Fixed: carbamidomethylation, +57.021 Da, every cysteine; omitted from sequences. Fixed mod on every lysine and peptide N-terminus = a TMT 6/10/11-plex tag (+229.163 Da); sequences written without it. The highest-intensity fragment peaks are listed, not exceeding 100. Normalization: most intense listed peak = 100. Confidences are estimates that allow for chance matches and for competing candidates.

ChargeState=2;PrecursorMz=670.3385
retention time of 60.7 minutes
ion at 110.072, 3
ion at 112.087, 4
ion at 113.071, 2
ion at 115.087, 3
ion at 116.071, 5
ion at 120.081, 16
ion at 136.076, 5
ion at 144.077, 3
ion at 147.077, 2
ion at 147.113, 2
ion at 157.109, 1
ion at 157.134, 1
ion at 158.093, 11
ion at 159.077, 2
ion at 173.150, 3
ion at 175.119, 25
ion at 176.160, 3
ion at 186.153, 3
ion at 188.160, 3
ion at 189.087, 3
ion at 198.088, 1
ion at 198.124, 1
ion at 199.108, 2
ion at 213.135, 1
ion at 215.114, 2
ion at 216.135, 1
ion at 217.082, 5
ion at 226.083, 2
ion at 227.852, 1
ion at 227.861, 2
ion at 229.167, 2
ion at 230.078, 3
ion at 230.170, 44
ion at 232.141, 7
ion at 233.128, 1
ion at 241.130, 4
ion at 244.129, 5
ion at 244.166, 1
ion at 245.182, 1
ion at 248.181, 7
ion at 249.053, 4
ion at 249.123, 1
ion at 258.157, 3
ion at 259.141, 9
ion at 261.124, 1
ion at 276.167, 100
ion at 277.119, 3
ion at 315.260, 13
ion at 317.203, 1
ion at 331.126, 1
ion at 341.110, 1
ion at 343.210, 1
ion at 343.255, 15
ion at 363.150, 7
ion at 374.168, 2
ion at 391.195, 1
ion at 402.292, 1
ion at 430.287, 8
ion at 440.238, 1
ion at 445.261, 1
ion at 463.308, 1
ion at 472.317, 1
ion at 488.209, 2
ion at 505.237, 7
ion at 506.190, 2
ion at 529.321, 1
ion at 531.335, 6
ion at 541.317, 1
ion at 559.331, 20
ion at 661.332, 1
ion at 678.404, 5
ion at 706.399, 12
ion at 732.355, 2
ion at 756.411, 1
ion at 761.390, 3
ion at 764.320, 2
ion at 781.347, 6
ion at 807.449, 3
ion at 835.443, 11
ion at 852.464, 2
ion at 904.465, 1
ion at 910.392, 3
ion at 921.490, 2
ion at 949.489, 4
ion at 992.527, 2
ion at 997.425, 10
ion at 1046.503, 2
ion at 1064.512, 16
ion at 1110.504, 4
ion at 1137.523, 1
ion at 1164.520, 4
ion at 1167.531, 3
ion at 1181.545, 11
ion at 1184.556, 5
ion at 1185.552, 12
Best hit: ISEFENDTR
ID confidence: very high, 99%
Modifications: only the fixed ones
Molecular formula: C54[13C]4H91N14[15N]O21
Mass error: +0.4 ppm
Backbone bonds with an ion: 8 of 8
Species: Drosophila melanogaster
Order taken from the database: none
Assignments: 112.087 -> immonium R-NH3 | 120.081 -> immonium F | 157.109 -> y1-H2O | 158.093 -> y1-NH3 | 175.119 -> y1 | 189.087 -> internal-SE-CO | 217.082 -> internal-SE | 230.078 -> internal-ND | 230.170 -> intact tag | 249.123 -> internal-EF-CO | 258.157 -> y2-H2O | 259.141 -> y2-NH3 | 276.167 -> y2 | 277.119 -> internal-EF | 315.260 -> a1 | 331.126 -> internal-NDT | 343.255 -> b1 | 374.168 -> y3-NH3 | 391.195 -> y3 | 402.292 -> a2 | 430.287 -> b2 | 488.209 -> y4-NH3 | 505.237 -> y4 | 506.190 -> internal-FEND | 531.335 -> a3 | 541.317 -> b3-H2O | 559.331 -> b3 | 661.332 -> parent-H2O++ | 678.404 -> a4 | 706.399 -> b4 | 764.320 -> y6-NH3 | 781.347 -> y6 | 807.449 -> a5 | 835.443 -> b5 | 910.392 -> y7 | 921.490 -> a6 | 949.489 -> b6 | 997.425 -> y8 | 1046.503 -> b7-H2O | 1064.512 -> b7

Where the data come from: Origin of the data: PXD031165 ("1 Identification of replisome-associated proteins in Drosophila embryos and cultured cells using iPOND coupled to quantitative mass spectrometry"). The specimen is from Drosophila melanogaster. The sample: extract: iPOND streptavidin pull-down of EdU-labelled nascent chromatin; multiplexed conditions: EdU pulse and thymidine chase replicates. Proteolysis: trypsin. MS/MS fragmentation: HCD.